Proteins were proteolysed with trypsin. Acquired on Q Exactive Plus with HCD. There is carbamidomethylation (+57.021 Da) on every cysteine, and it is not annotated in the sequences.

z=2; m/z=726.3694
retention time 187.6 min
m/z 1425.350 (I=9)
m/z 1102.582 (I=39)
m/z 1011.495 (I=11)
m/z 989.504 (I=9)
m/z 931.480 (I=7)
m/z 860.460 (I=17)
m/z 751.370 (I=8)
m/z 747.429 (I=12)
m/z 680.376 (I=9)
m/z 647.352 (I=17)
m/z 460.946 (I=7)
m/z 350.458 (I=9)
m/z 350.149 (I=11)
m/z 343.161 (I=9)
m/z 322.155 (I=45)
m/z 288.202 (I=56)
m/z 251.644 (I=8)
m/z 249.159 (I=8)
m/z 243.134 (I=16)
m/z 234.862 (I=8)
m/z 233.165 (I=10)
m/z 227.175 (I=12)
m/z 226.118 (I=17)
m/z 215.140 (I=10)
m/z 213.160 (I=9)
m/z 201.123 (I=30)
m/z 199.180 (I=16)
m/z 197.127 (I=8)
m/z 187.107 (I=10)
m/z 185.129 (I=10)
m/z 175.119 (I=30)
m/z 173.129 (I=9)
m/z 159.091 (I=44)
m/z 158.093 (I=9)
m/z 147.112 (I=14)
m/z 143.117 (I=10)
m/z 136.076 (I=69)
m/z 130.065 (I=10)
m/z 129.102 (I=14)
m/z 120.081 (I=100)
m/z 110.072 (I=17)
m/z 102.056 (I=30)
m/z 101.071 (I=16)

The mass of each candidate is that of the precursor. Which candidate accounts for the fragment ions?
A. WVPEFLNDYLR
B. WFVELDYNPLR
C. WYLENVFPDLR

Selected: C, WYLENVFPDLR. Matched ions (b and y): 2 for A, 2 for B and 7 for C.

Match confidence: confident
Interpreted peaks: 102.056 -> imm(E), 120.081 -> imm(F), 136.076 -> imm(Y), 158.093 -> y1-NH3, 159.091 -> imm(W), 175.119 -> y1, 215.140 -> internal LE-CO, 243.134 -> internal LE, 288.202 -> y2, 322.155 -> a2, 343.161 -> internal ENV, 350.149 -> b2, 647.352 -> y5, 860.460 -> y7, 989.504 -> y8, 1102.582 -> y9